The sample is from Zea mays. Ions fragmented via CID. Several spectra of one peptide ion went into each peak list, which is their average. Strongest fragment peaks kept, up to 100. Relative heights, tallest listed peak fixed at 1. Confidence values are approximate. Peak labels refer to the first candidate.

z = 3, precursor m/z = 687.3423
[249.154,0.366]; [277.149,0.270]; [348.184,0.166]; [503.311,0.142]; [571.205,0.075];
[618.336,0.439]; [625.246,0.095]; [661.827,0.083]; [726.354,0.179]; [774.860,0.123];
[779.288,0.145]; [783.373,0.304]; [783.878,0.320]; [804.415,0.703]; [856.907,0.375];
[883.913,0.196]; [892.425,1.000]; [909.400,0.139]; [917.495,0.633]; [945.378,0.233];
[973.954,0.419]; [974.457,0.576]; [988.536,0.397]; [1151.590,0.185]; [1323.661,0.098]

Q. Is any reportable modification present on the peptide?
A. Nope.

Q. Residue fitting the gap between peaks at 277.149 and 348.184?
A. Here the gap is 71.035, a match for alanine (A) with its residue mass of 71.037.

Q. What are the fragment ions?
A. 503.311 y4 | 618.336 y5 +D | 804.415 y6 +W | 917.495 y7 +L | 988.536 y8 +A | 1151.590 y9 +Y | 661.827 y11(2+) +GN | 726.354 y12(2+) +E | 783.373 y13(2+) +N | 856.907 y14(2+) +F | 892.425 y15(2+) +A | 973.954 y16(2+) +Y | 277.149 b2 +IY | 348.184 b3 +A | 909.400 b8 | 774.860 y13-NH3(2+) | 883.913 y15-NH3(2+) | 249.154 a2 | 783.878 y13(2+) isotope | 974.457 y16(2+) isotope

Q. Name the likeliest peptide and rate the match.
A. IYAFNEGNYALWDDKLK, 0.99